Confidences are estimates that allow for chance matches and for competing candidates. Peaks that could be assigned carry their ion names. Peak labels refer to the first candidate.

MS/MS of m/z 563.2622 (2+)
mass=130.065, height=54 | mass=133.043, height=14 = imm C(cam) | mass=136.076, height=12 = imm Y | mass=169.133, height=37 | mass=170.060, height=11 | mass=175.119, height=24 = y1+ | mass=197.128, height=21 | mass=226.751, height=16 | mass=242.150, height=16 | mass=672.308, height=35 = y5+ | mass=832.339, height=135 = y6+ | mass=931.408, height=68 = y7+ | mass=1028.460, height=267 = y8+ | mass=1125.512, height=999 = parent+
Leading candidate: PPVC(cam)GNYYR
Match probability: 99%
Modified residues: carbamidomethylation on C4
Molecular formula: C50H72N14O14S
Monoisotopic mass: 1124.5073 Da
Backbone bonds with an ion: 5 of 8
Protein: BATXSVMPII5 (A0A1L8D675)
Protein positions: 399-407
Measured neutral mass: 1124.510 Da
Residues whose order the peaks leave open: G5-Y8

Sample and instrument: Experimental condition: material: venom (pooled per species); extract: in-solution tryptic digest (FASP); setting: wild-caught, Amazon rainforest. The proteins underwent trypsin digestion. These spectra were measured on Orbitrap Exploris 480.